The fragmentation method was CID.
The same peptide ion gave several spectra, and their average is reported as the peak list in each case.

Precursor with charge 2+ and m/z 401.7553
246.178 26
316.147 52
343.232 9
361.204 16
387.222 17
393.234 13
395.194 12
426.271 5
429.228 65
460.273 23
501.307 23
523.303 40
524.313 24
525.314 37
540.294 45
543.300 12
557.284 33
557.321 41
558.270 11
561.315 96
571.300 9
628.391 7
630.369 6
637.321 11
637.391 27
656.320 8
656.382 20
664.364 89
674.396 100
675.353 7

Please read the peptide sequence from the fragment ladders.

Since the precursor at m/z 401.7553 has charge 2+, its neutral mass is 801.496 Da.

y ions in order from the C-terminus, measured from water plus a proton (19.018):
y2 246.178: +227.160 = a gap that could be K + V
y3 361.204: +115.026 = D
y4 460.273: +99.069 = V
y5 561.315: +101.042 = T
y6 674.396: +113.081 = L/I
Intact peptide (MH+) less the final y ion: 128.11 = K

b fragments, read from the N-terminus, starting with one proton (1.007):
b? 343.232: +342.225 = a gap (residues unknown)
b? 557.321: +214.089 = a gap that could be D + V
b? 656.382: +99.061 = V
The whole peptide (MH+ - H2O) lies 128.11 above the last b ion, matching K

The peptide comes out as KLTVDVK, calculated mass 801.496 Da. Note that the steps do not separate L from I.

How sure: high, 99%
Peaks accounted for: 246.178 (y2) | 316.147 (internal-TVD) | 343.232 (b3) | 361.204 (y3) | 393.234 (p-NH3(2+)) | 429.228 (internal-LTVD) | 460.273 (y4) | 540.294 (b5-NH3) | 543.300 (y5-H2O) | 557.321 (b5) | 561.315 (y5) | 628.391 (a6) | 656.382 (b6) | 674.396 (y6)